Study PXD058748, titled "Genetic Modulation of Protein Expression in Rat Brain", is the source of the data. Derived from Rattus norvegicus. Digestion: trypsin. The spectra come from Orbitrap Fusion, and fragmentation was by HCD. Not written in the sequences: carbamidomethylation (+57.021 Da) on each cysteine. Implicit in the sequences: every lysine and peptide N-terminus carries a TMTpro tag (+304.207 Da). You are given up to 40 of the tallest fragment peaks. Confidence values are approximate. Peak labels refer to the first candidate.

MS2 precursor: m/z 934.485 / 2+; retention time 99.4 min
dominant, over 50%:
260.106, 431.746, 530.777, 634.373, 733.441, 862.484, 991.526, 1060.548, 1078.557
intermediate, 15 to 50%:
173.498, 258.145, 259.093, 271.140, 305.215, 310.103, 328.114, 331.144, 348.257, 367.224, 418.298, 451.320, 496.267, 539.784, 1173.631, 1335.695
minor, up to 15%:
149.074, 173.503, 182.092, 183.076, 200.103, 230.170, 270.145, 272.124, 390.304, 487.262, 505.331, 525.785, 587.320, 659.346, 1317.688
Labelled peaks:
b1 +L 418.298
b2 +S 505.331
b3 +E 634.373
b4 +V 733.441
b5 +E 862.484
b6 +E 991.526
b7 +S 1078.557
b10 +ISG 1335.695
y3-H2O 271.140
y3-NH3 272.124
b7-H2O 1060.548
b8-H2O 1173.631
b10-H2O 1317.688
a1 390.304
internal-QA 200.103
internal-ISG 258.145
internal-EE 259.093
internal-MQ 260.106
internal-MQA 331.144
tag ion 305.215
Candidate: LSEVEESISGLMQAA (secure)
Mods: only the fixed ones
Chemical formula: C73[13C]7H135N17[15N]2O29S
Calculated monoisotopic mass: 1866.9569 Da
Observed mass: 1866.955 Da
Stretches of unproven order: I8-G10, L11-A15